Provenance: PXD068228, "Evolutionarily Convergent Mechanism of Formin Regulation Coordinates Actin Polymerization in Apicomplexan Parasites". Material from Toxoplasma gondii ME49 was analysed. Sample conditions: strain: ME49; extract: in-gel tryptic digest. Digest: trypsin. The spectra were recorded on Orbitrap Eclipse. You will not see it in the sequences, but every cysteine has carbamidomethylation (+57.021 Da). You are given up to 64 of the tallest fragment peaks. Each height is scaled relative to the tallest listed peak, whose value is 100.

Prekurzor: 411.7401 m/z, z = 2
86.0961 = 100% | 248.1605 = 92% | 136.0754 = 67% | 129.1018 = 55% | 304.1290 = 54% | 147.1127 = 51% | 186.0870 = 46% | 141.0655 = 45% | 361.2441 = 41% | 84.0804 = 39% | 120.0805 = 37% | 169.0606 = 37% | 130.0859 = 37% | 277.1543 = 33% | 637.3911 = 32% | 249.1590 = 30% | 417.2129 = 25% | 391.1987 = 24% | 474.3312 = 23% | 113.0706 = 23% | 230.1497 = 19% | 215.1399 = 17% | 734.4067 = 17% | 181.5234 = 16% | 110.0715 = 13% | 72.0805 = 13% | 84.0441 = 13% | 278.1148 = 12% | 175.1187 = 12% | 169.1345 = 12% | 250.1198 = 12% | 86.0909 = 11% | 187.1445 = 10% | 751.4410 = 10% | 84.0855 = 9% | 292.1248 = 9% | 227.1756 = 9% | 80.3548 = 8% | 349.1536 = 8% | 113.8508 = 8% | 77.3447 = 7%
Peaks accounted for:
mz,ion
147.1127,y1
248.1605,y2
361.2441,y3
474.3312,y4
637.3911,y5
751.4410,y6
186.0870,b2
349.1536,b3
129.1018,y1-H2O
130.0859,y1-NH3
230.1497,y2-H2O
734.4067,y6-NH3
169.0606,b2-NH3
187.1445,internal IT-CO
215.1399,internal IT
227.1756,internal LI
249.1590,internal YL-CO
250.1198,internal NY-CO
277.1543,internal YL
278.1148,internal NY
391.1987,internal NYL
84.0804,K-NH3 immonium
86.0961,L/I immonium
136.0754,Y immonium
Hits:
1. ANYLITK - 99%
PTMs: none; Molecular formula: C38H63N9O11; Error: +1.1 ppm; Cleavages seen: 6 of 6; Taxon: Toxoplasma gondii; Observed mass: 821.466 Da